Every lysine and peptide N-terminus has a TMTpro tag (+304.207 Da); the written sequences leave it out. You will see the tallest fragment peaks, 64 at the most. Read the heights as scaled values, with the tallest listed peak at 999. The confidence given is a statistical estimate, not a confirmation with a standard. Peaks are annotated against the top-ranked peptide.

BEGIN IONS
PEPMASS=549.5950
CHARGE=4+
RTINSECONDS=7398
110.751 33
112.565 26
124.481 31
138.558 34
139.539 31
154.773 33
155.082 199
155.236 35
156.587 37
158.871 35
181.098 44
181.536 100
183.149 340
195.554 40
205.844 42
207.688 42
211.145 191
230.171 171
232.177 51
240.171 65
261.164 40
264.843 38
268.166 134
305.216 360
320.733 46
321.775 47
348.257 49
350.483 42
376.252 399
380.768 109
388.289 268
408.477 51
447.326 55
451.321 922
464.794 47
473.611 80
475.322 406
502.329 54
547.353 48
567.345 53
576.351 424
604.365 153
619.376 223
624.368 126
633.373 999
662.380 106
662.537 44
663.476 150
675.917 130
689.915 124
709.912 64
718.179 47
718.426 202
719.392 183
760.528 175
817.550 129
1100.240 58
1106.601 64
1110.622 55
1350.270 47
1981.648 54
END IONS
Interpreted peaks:
b6^2	633.37
y1	451.32
b5^2	576.35
b2	475.32
b1	376.25
intact tag	305.22
internal-PL-CO	183.15
b8^2	718.43
internal-GP	155.08
internal-PL	211.15
b4	719.39
y4	760.53
b3	604.37
y3	663.48
internal-IGP	268.17
y5	817.55
b6-H2O^2	624.37
b7^2	689.92
y4^2	380.77
internal-DKN	662.38
b8-NH3^2	709.91
a2	447.33
b5-H2O^2	567.35
a1	348.26
internal-KN	547.35
Rank 1: AVEDKNIGPLVK, almost certain
Formula: C81[13C]21H174N18[15N]6O27
Share of listed intensity explained: 73%
Bond coverage: 10 of 11
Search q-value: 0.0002
Measured neutral mass: 2194.351 Da
Stretches of unproven order: L10-V11

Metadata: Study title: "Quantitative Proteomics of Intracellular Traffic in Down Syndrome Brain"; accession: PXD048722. The sample was sourced from Mus musculus. Experimental condition: strain: Ts65Dn x B6C3F1 offspring; material: cerebral cortex synaptic fraction; extract: Triton-insoluble synaptic fraction. The digesting enzyme was trypsin. These spectra were measured on Orbitrap Fusion.